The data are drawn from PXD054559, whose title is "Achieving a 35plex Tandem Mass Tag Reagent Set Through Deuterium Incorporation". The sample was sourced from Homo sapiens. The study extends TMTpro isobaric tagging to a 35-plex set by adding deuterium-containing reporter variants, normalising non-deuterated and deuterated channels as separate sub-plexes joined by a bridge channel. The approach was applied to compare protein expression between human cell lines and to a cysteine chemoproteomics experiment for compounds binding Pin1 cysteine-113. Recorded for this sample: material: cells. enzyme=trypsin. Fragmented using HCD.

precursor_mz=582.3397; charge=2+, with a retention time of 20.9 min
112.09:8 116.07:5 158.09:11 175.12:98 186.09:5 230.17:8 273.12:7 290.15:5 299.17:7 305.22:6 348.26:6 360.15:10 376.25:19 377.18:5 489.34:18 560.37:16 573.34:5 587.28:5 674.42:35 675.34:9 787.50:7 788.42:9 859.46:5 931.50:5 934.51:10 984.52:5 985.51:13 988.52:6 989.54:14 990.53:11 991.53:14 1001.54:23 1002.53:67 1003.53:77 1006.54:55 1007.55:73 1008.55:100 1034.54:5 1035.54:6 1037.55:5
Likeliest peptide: [+304.2071]-AIANISDR
Confidence: secure
Not ruled out: none found
Mods: a TMTpro tag on the N-terminus; Molecular formula: C43[13C]7H87N13[15N]2O16; Monoisotopic mass: 1162.6631 Da; Intensity explained: 36%; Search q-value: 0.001; Measured neutral mass: 1162.665 Da; Order taken from the database: none
Assignments: 112.09 -> immonium R-NH3; 158.09 -> y1-NH3; 175.12 -> y1; 273.12 -> y2-NH3; 290.15 -> y2; 299.17 -> IAN internal; 305.22 -> cleaved tag; 348.26 -> a1; 360.15 -> y3-NH3; 376.25 -> b1; 377.18 -> y3; 489.34 -> b2; 560.37 -> b3; 573.34 -> prec-H2O++; 587.28 -> y5-NH3; 674.42 -> b4; 675.34 -> y6; 787.50 -> b5; 788.42 -> y7